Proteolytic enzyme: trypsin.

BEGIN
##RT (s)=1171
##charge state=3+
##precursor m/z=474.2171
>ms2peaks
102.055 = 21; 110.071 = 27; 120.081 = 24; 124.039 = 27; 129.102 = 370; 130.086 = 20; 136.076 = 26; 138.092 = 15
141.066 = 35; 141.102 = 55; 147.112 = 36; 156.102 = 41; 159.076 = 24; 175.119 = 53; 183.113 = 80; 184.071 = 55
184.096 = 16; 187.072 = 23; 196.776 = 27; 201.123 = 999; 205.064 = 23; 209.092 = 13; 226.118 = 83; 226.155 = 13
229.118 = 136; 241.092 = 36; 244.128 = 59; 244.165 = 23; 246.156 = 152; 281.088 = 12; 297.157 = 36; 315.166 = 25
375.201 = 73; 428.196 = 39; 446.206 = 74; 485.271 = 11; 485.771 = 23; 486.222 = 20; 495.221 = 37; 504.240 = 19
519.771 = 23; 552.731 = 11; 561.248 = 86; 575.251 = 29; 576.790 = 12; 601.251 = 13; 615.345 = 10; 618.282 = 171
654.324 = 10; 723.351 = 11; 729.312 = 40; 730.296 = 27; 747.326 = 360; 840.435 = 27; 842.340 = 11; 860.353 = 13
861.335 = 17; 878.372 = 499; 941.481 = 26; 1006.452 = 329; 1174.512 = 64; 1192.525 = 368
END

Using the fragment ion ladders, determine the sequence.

Precursor m/z 474.2171, charge 3+, neutral mass 1419.629 Da.

Take water plus a proton (19.018) as the start and read the y series from the C-terminus:
y1 175.119: +156.101 = R
y2 246.156: +71.037 = A
y3 375.201: +129.045 = E
y4 504.240: +129.039 = E
y5 618.282: +114.042 = N
y6 747.326: +129.044 = E
y7 878.372: +131.046 = M
y8 1006.452: +128.080 = K
y(n) 1192.525: +186.073 = a gap, perhaps W, or A + D, or E + G
From the final y ion to the full peptide (MH+): 228.11 = a gap, perhaps D + L/I, or E + V, or M + P

Result: {228.11}{186.073}KMENEEAR, incomplete where a mass is shown.

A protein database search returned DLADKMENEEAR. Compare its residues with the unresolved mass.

228.11: DL, 228.111 by calculation
186.073: AD, 186.064 by calculation
Whole peptide: calculated 1419.630 Da, measured 1419.629.

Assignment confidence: firm
Ions assigned: {"immonium E": 102.06, "int. AD-CO": 159.08, "y1": 175.12, "int. AD": 187.07, "a2": 201.12, "b2": 229.12, "int. DK": 244.13, "y2": 246.16, "int. ADK": 315.17, "y3": 375.20, "int. ADKM": 446.21, "y8-NH3^2": 495.22, "y4": 504.24, "y9-NH3^2": 552.73, "y9^2": 561.25, "y5-NH3": 601.25, "y5": 618.28, "y6-H2O": 729.31, "y6-NH3": 730.30, "y6": 747.33, "y7-H2O": 860.35, "y7-NH3": 861.34, "y7": 878.37, "y8": 1006.45, "y10-H2O": 1174.51, "y10": 1192.53}